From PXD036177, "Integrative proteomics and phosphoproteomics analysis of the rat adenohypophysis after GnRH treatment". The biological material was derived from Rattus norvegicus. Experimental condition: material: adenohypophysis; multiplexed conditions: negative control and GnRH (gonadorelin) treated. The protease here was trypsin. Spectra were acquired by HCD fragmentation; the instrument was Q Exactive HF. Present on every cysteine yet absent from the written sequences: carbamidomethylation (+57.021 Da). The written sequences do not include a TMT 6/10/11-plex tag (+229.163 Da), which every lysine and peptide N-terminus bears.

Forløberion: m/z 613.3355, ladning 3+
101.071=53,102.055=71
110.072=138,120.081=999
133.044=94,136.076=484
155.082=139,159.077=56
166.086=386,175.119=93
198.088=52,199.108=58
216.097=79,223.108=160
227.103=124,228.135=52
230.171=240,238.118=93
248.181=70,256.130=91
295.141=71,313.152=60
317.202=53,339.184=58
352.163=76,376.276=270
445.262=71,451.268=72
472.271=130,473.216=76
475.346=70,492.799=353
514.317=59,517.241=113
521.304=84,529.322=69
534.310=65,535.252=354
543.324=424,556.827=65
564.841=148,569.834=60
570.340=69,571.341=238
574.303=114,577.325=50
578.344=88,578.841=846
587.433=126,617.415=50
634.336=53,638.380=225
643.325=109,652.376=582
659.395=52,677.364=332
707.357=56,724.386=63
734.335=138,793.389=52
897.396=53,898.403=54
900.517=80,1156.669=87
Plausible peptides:
1. KPGAGDTAFPGTGGF | 99%
Theoretical neutral mass: 1836.9776 Da | Error: +3.8 ppm | Matched intensity: 55% | From protein: RNA-binding protein 14 (Rbm14, M0R9Q1) | Organism: Rattus norvegicus | Precursor neutral mass: 1836.985 Da | Order not fixed by the main ion series: P2-D6, P10-G13
Fragment ions:
166.086  y1
223.108  y2
535.252  y6
587.433  b1
492.799  b6^2
543.324  b7^2
1156.669  b8
578.841  b8^2
652.376  b9^2
517.241  y6-H2O
569.834  b8-H2O^2
155.082  int(PG)
159.077  int(GT)
198.088  int(GTG-H2O)
216.097  int(GTG)
238.118  int(PGT-H2O)
256.130  int(PGT)
313.152  int(PGTG)
120.081  imm. F
230.171  cleaved tag
570.340  b8-H2O^2 M+1